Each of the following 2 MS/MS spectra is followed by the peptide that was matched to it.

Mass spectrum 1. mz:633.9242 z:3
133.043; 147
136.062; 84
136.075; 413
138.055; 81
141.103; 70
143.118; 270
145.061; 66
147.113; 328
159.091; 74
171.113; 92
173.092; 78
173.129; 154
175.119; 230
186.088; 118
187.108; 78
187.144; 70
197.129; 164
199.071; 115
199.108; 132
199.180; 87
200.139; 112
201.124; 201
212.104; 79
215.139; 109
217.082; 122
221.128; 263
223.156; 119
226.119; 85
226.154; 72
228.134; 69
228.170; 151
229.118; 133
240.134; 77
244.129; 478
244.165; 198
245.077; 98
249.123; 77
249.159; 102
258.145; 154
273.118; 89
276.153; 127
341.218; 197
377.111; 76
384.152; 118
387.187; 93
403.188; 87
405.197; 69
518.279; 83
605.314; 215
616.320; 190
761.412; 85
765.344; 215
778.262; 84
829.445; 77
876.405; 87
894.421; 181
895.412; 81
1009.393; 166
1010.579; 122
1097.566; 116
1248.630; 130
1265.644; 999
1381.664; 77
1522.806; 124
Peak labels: 147.113 y1; 276.153 y2; 405.197 y3; 518.279 y4; 605.314 y5; 765.344 y6; 217.082 b2; 778.262 b7; 258.145 y2-H2O; 387.187 y3-H2O; 199.071 b2-H2O; 384.152 b4-H2O; 133.043 immonium C(cam)
Interpretation: ESGQC(+57.02)TDIDEC(+57.02)SLEEK, secure

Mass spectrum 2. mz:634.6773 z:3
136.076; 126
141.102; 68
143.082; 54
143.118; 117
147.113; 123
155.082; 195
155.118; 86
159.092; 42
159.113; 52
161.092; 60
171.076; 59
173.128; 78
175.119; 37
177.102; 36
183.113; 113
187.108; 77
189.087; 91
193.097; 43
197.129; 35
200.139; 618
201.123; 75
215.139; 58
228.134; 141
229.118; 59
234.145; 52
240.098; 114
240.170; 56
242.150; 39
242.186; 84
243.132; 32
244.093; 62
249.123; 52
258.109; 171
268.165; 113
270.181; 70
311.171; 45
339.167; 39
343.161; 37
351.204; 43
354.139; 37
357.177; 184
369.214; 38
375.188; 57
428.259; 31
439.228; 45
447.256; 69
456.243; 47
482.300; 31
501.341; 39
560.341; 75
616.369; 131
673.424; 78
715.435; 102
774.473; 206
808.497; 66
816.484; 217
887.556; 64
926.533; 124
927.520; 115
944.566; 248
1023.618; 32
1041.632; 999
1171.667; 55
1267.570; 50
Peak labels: 147.113 y1; 501.341 y4; 616.369 y5; 715.435 y6; 816.484 y7; 1171.667 y11; 189.087 b2; 375.188 b4; 242.186 y2-H2O; 926.533 y8-H2O; 927.520 y8-NH3; 171.076 b2-H2O; 258.109 b3-H2O; 357.177 b4-H2O; 456.243 b5-H2O; 161.092 a2; 228.134 GGI internal; 343.161 VDQ internal
Interpretation: STSVVEQGGIQTVDQLIK, probable

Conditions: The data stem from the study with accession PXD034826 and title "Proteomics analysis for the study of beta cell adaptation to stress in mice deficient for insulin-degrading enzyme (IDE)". Sample: Mus musculus. The study asks how deficiency of insulin-degrading enzyme (IDE) affects protein homeostasis and the unfolded protein response in pancreatic beta cells. Islets from three IDE knockout and three wild-type non-obese diabetic (NOD) mice were compared by label-free proteomics, each sample injected three times. Islets (~100 per mouse) lysed in RIPA, ethanol-precipitated, reduced/alkylated (TCEP/CAA), trypsin digested; nanoLC on 50 cm C18 column, 180 min gradient, Q Exactive Plus, top-10 data-dependent HCD, triplicate injections. Conditions of this sample: strain: NOD; material: pancreatic islets. The protein sample was treated with trypsin for digestion. The peak lists were processed by MaxQuant, which moves fragments of known charge to their 1+ m/z.